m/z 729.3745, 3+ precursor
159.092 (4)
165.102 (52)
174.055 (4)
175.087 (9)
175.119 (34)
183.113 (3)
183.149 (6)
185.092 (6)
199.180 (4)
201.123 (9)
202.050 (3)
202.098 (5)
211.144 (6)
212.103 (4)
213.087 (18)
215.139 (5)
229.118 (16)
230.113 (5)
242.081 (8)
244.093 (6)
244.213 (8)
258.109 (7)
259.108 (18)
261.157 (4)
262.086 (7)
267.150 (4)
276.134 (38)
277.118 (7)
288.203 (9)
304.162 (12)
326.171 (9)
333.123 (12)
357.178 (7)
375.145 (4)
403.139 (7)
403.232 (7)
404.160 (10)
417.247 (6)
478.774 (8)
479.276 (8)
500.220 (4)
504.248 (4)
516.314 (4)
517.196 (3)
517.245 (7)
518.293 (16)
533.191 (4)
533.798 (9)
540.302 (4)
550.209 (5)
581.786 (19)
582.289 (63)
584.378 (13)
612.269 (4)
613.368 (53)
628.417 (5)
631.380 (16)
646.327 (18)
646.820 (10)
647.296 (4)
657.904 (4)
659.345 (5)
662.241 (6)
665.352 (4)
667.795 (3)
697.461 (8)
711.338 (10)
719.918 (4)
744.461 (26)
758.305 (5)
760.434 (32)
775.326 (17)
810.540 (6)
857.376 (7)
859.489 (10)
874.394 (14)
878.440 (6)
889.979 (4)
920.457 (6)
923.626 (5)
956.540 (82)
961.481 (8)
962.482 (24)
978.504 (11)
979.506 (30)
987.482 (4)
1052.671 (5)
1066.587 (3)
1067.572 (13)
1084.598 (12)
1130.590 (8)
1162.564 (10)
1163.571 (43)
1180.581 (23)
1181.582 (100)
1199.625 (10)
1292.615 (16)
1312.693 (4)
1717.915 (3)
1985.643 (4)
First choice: M(+15.99)NAALEEVLDQPDLLTELR
Confidence in the match: near certain
Modifications: oxidation on M1; Molecular formula: C93H156N24O34S; Error: +3.7 ppm; Share of listed intensity explained: 39%; Backbone bonds with an ion: 16 of 18; Measured neutral mass: 2185.102 Da
Assigned peaks:
y1: 175.119
y2: 288.203
y3: 417.247
y4: 518.293
y5: 631.380
y6: 744.461
y7: 859.489
y8: 956.540
y8++: 478.774
y9: 1084.598
y10: 1199.625
b2: 262.086
b3: 333.123
b4: 404.160
b5: 517.245
b7: 775.326
b8: 874.394
b9: 987.482
y5-H2O: 613.368
y9-H2O: 1066.587
y9-NH3: 1067.572
y9-H2O++: 533.798
b5-NH3: 500.220
b6-CH4SO: 582.289
b7-NH3: 758.305
b8-NH3: 857.376
int(PDL): 326.171
int(LDQ): 357.178
int(PDLLT): 540.302
y8++ isotope: 479.276

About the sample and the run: The material is from Entamoeba histolytica HM-1:IMSS. The sample: strain: HM-1:IMSS; material: trophozoites; genotype: HA-EhRacM overexpression; treatment: DSP crosslinking; medium: BIS medium; extract: anti-HA co-immunoprecipitation eluate. enzyme=trypsin. Instrument: Orbitrap Fusion Lumos.